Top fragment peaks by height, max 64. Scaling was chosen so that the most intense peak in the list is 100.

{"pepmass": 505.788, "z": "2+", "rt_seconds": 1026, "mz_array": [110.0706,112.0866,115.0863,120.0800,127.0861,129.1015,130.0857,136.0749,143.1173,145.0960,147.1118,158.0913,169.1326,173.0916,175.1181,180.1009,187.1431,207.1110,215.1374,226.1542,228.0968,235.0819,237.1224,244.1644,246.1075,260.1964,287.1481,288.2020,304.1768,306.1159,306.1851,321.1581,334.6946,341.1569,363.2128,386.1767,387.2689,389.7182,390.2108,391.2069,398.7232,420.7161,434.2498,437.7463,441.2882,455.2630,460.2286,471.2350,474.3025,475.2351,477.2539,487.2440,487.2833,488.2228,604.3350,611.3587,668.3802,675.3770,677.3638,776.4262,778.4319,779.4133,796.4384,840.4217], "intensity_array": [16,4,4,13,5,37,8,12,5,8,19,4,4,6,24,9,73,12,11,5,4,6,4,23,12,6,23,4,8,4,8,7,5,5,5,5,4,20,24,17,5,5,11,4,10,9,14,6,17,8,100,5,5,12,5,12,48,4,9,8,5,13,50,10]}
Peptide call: TLQGHSVIR - 99%
Modifications: none
Theoretical neutral mass: 1009.5669 Da
Share of listed intensity explained: 42%
Cleavages seen: 8 of 8
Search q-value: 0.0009
From protein: Transcriptional repressor p66-beta (GATAD2B, Q8WXI9)
Location: 241-249
Species: Homo sapiens
Neutral mass: 1009.561 Da
Residues whose order the peaks leave open: none
Marked peaks: 110.0706 (imm(H)); 112.0866 (imm(R-17)); 158.0913 (y1-17); 175.1181 (y1); 187.1431 (a2); 215.1374 (b2); 288.2020 (y2); 306.1851 (y5^2); 334.6946 (y6^2); 387.2689 (y3); 389.7182 (y7-18^2); 390.2108 (y7-17^2); 398.7232 (y7^2); 455.2630 (y8^2); 474.3025 (y4); 611.3587 (y5); 668.3802 (y6); 778.4319 (y7-18); 779.4133 (y7-17); 796.4384 (y7)

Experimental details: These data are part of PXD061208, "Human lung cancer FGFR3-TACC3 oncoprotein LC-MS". The sample was taken from Homo sapiens. The sample: strain: A549; material: cell lysate immunoprecipitate; extract: anti-FLAG immunoprecipitation. Enzyme used for proteolysis: trypsin. For these measurements the instrument was Orbitrap Exploris 480 and fragmentation was done by HCD.